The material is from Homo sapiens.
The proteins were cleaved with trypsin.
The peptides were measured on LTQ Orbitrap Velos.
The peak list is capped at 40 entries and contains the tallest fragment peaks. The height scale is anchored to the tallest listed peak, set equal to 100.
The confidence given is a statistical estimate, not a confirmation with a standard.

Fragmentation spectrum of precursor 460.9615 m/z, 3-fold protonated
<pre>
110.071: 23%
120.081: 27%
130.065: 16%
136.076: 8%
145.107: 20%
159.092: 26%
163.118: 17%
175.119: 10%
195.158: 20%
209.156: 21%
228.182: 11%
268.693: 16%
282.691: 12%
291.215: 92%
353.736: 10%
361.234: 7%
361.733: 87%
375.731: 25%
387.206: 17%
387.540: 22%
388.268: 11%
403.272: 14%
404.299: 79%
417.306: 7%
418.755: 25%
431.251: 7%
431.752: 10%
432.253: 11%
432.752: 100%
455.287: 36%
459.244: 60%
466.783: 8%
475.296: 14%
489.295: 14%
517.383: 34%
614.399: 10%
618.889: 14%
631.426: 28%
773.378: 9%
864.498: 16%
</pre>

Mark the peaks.
- 291.215: y1
- 404.299: y2
- 517.383: y3
- 631.426: y4
- 417.306: b1
- 209.156: b1(2+)
- 282.691: b2(2+)
- 375.731: b3(2+)
- 864.498: b4
- 432.752: b4(2+)
- 489.295: b5(2+)
- 614.399: y4-17
- 455.287: p-17(3+)
- 120.081: imm. F
- 159.092: imm. W

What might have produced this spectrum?
(+144.10)-K(+144.10)FWNLIK(+144.10)
Estimated confidence: 99%

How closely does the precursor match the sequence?
The error is -2.0 ppm relative to the theoretical m/z of 460.9624.

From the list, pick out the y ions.
y1, y2, y3 and y4.

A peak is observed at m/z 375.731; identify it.
Ion b3(2+) is the peak at m/z 375.731: the first 3 residues (KFW), charge 2+.

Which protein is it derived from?
RNA helicase aquarius (AQR, O60306), residues 195 to 201.